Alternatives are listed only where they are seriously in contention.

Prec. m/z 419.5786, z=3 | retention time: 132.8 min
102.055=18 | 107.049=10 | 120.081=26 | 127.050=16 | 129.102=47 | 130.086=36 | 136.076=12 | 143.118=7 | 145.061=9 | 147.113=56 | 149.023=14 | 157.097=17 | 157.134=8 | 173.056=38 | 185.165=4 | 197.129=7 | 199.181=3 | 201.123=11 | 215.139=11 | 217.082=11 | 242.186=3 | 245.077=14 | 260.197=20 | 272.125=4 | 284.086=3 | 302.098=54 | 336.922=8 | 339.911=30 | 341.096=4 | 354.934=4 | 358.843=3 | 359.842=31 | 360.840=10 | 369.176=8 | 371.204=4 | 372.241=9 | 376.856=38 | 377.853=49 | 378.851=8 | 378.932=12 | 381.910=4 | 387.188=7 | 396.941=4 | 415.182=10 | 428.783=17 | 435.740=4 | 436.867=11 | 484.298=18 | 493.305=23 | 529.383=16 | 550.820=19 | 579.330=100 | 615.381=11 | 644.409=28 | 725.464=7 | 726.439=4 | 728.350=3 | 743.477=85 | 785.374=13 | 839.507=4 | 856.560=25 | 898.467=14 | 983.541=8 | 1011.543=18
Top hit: VGDEIVDRILK, probability 0.99
PTMs: none; Molecular formula: C55H97N15O18; Precursor mass error: +0.3 ppm; Backbone bonds with an ion: 9 of 10; From protein: Phospholipase D2 (PLD2, O14939); Protein positions: 657-667; Neutral mass: 1255.714 Da; Order not shown by the fragments: R8-I9
Ion assignments: 102.06 = imm(E), 129.10 = a2, 130.09 = y1-NH3, 145.06 = GD-CO internal, 147.11 = y1, 157.10 = b2, 173.06 = GD internal, 217.08 = DE-CO internal, 242.19 = y2-H2O, 245.08 = DE internal, 260.20 = y2, 272.13 = b3, 284.09 = GDE-H2O internal, 302.10 = GDE internal, 371.20 = VDR internal, 372.24 = y6^2, 415.18 = GDEI internal, 428.78 = y7^2, 484.30 = y8-H2O^2, 493.31 = y8^2, 529.38 = y4, 550.82 = y9^2, 579.33 = y10^2, 644.41 = y5, 725.46 = y6-H2O, 728.35 = b7, 743.48 = y6, 856.56 = y7

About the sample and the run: The analysed material came from Homo sapiens. Recorded for this sample: material: colorectal tissue, microdissected cells (FFPE); clinical group: adenoma. Protease used: trypsin. Precursors were fragmented using HCD.